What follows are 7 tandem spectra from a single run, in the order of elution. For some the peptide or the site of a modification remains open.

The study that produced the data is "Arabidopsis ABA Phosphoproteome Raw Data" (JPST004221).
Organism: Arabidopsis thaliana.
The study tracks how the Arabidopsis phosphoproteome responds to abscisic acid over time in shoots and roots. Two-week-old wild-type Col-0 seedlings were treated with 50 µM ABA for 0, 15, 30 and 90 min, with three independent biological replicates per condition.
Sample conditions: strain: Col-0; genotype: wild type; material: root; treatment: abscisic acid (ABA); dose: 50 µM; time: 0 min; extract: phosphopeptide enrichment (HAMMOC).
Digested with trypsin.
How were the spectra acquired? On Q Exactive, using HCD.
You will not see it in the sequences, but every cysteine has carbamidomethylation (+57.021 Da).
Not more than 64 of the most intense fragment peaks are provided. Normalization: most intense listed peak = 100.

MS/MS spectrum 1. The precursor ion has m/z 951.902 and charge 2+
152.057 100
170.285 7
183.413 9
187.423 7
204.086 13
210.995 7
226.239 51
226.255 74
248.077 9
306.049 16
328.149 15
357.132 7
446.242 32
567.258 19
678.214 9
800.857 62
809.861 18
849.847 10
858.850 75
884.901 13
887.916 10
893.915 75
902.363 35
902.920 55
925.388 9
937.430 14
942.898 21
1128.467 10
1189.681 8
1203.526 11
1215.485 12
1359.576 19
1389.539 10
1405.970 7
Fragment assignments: y4 446.24, y10 1215.49, y12 1389.54, y15++ 858.85, y16++ 902.36, b11 1203.53, y15-H3PO4++ 809.86, y15-H2O++ 849.85, b13-H3PO4 1359.58, precursor-H2O++ 942.90, int(PET) 328.15
Proposed peptide: VSPETSSSHYQSS[Phospho]PMAK
Estimated probability: 0.75
Other contenders: VSPETSSSHYQS[Phospho]SPMAK (confidence 0.10)
These differ only in where the modification sits.

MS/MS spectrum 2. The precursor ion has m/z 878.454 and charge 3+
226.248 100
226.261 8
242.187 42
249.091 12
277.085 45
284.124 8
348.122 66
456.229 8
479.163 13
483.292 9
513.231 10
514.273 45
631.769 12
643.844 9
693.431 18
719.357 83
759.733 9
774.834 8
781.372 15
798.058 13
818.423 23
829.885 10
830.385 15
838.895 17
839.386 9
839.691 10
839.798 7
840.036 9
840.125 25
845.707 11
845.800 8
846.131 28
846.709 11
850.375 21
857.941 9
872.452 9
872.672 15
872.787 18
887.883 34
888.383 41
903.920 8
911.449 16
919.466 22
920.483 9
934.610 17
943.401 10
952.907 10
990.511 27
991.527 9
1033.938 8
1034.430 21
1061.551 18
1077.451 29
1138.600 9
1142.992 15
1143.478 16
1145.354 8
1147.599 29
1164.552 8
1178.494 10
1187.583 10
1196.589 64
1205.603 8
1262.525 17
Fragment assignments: y7 719.36, y8 818.42, y9 919.47, y10 990.51, y11 1061.55, y13 1205.60, y17++ 850.38, y24++ 1196.59, y24+++ 798.06, b2 242.19, b9 934.61, b17++ 857.94, y13-H2O 1187.58, y24-H3PO4++ 1147.60, precursor-H3PO4+++ 845.80, precursor-H2O+++ 872.45, int(PVGTK) 483.29, precursor-H2O+++ isotope 872.79
Proposed peptide: LKPVGTKPIPETS[Phospho]GSAATVPESSTAK
Estimated probability: 0.60
Other contenders: LKPVGTKPIPET[Phospho]SGSAATVPESSTAK (confidence 0.20); LKPVGTKPIPETSGS[Phospho]AATVPESSTAK (confidence 0.10)
These differ only in where the modification sits.

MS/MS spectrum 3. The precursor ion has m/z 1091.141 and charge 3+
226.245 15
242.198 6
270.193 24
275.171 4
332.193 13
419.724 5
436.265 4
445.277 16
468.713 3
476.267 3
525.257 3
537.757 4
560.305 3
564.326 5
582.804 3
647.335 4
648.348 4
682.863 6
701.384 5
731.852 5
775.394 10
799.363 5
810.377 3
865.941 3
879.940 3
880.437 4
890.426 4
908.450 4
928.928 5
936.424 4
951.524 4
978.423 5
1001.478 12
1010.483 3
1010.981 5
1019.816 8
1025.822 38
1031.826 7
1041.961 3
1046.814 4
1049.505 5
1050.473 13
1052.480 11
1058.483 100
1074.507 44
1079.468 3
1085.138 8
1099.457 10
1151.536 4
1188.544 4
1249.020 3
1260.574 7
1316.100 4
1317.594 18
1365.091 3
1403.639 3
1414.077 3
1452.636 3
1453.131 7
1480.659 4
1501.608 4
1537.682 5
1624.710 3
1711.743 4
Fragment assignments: y3 275.17, y4 332.19, y5 445.28, y6 560.31, y7 647.34, y8 775.39, y9 890.43, y11 1074.51, y11++ 537.76, y13 1260.57, y14 1317.59, y15 1480.66, y16 1537.68, y17 1624.71, y18 1711.74, y29++ 1501.61, b2 270.19, b6 799.36, b7 936.42, b7++ 468.71, b8 1049.51, b8++ 525.26, b20++ 1099.46, b23++ 1249.02, b26++ 1414.08, y29-H3PO4++ 1452.64, b4-H3PO4 436.27, b5-H3PO4 564.33, b6-H3PO4 701.38, b7-H3PO4++ 419.72, b8-H3PO4 951.52, b8-H3PO4++ 476.27, b12-H3PO4++ 648.35, b13-H3PO4++ 731.85, b17-H3PO4++ 928.93, b20-H3PO4++ 1050.47, b26-H3PO4++ 1365.09, a2 242.20, precursor-H3PO4+++ 1058.48, precursor-H2O+++ 1085.14, y29-H3PO4++ isotope 1453.13
Proposed peptide: RLPS[Phospho]QHHLSGSLS[Phospho]SSGYGGEPSDQSDIGGAK
Estimated probability: 0.75
Other contenders: RLPS[Phospho]QHHLSGS[Phospho]LSSSGYGGEPSDQSDIGGAK (confidence 0.15); RLPS[Phospho]QHHLS[Phospho]GSLSSSGYGGEPSDQSDIGGAK (confidence 0.05)
These differ only in where the modification sits.

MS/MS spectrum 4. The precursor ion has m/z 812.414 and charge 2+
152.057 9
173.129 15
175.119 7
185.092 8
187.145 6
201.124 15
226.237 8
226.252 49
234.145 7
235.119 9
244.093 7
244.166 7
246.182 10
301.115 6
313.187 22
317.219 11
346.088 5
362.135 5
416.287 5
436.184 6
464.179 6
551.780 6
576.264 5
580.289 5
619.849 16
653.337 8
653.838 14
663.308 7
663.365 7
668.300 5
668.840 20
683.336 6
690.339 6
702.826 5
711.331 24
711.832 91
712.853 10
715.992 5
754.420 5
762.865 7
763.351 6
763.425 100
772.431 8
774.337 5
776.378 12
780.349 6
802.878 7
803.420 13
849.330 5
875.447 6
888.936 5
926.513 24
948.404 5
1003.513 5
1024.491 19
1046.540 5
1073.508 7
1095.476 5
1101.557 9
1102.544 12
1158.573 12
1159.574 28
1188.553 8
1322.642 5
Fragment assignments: y2 246.18, y3 317.22, y4 416.29, y10 1024.49, y13++ 668.84, b2 201.12, y10-H3PO4 926.51, y13-H3PO4++ 619.85, y14-H3PO4++ 663.37, a2 173.13, precursor-H3PO4++ 763.43, int(PSK) 313.19
Proposed peptide: SLSPSKPGS[Phospho]GMVVAVK
Estimated probability: 0.90
Mods: phosphorylation on S9
Elemental formula: C67H119N18O24PS
Calculated monoisotopic mass: 1622.8103 Da
Likely co-fragmented peptide: DGAGYGPNDAQLDLSK (2+), giving y2 234.15, b3 244.09, b4 301.12, b5 464.18, y9 1003.51

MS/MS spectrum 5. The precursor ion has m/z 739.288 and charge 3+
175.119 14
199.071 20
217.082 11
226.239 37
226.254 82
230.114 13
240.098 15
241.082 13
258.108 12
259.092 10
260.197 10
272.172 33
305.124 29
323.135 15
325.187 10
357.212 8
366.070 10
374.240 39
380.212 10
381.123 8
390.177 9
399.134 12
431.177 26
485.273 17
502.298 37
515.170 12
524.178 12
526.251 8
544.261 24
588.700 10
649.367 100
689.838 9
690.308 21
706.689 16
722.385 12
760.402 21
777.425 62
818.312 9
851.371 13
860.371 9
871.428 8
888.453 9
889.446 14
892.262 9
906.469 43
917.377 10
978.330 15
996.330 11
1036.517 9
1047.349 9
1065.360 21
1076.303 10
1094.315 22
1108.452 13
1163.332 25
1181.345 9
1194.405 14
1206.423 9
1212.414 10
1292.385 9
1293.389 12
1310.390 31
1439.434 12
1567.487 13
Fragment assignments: y2 260.20, y3 374.24, y4 502.30, y5 649.37, y5++ 325.19, y6 777.43, y7 906.47, y14++ 860.37, b2 199.07, b3 366.07, b7 892.26, b9 1094.32, b10 1181.35, b11 1310.39, b12 1439.43, b13 1567.49, y3-NH3 357.21, y4-NH3 485.27, y6-NH3 760.40, y7-H2O 888.45, y7-NH3 889.45, y14-H2O++ 851.37, y15-NH3++ 917.38, b4-H3PO4 399.13, b9-H3PO4 996.33, b9-H2O 1076.30, b10-H2O 1163.33, b11-H3PO4 1212.41, b11-H2O 1292.39, int(SE) 217.08, int(EQ-CO) 230.11, int(EQ-H2O) 240.10, int(EE-H2O) 241.08, int(EQ) 258.11, int(EE) 259.09, int(FQN) 390.18, b11-H2O isotope 1293.39
Proposed peptide: [Gln->pyro-Glu]-QSS[Phospho]MEEHDSSEEQFQNLK
Estimated probability: 0.90
Other contenders: [Gln->pyro-Glu]-QS[Phospho]SMEEHDSSEEQFQNLK (confidence 0.05)
These differ only in where the modification sits.
Mods: cyclisation to pyroglutamate on the N-terminus and phosphorylation on S3
Elemental formula: C87H131N24O40PS
Calculated monoisotopic mass: 2214.8413 Da

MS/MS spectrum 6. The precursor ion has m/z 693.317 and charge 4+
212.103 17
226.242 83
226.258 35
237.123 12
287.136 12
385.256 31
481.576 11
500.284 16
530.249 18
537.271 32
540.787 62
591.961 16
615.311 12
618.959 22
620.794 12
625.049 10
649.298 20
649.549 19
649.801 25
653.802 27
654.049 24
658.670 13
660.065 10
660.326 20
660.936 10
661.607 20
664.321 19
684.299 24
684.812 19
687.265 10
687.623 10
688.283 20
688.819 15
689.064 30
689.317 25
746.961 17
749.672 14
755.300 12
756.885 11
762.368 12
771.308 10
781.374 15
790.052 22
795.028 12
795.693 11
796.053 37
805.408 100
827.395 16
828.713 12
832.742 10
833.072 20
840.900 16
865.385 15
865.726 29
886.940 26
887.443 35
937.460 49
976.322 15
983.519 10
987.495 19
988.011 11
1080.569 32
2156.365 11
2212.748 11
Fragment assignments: y3 385.26, y4 500.28, y5 615.31, y9 983.52, y10 1080.57, y10++ 540.79, y14++ 756.89, y15++ 805.41, y15+++ 537.27, y16++ 886.94, y17++ 937.46, y21+++ 795.03, y22+++ 828.71, y23++++ 653.80, b3 287.14, b13-H3PO4++ 684.81, precursor-H2O++++ 688.82, precursor-NH3++++ 689.06, int(PAHSH) 530.25, y23++++ isotope 654.05, precursor-NH3++++ isotope 689.32, y16++ isotope 887.44
Proposed peptide: SAQTS[Phospho]NEVTYPAHSHPPASLDDLPR
Estimated probability: 0.65
Other contenders: SAQT[Phospho]SNEVTYPAHSHPPASLDDLPR (confidence 0.30)
These differ only in where the modification sits.

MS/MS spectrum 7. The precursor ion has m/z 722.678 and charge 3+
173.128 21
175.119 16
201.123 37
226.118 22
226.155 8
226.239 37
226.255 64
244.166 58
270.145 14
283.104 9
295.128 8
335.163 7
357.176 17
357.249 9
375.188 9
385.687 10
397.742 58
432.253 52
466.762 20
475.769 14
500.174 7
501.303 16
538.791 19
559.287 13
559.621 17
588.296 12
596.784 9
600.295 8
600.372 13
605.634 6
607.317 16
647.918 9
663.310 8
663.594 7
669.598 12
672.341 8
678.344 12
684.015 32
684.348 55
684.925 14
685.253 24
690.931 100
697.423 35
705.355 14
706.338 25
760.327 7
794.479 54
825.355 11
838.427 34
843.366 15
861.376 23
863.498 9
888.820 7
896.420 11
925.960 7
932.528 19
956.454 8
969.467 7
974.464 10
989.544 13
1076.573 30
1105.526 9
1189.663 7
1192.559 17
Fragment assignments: y2 244.17, y3 357.25, y5 501.30, y6 600.37, y7 697.42, y8 794.48, y8++ 397.74, y11 1105.53, y12 1192.56, y12++ 596.78, y17++ 896.42, b2 201.12, b4 375.19, b6 600.30, b7 760.33, b8 861.38, b9 974.46, y2-H2O 226.16, y9-H3PO4 863.50, y9-H3PO4++ 432.25, y10-H3PO4++ 475.77, b3-H2O 270.15, b4-H2O 357.18, b8-H2O 843.37, b9-H2O 956.45, a2 173.13, int(PQ) 226.12
Proposed peptide: LSSSPQCTLSGSS[Phospho]PPVGSLPK
Estimated probability: 0.95
Mods: phosphorylation on S13
Elemental formula: C88H149N24O35PS
Calculated monoisotopic mass: 2165.0076 Da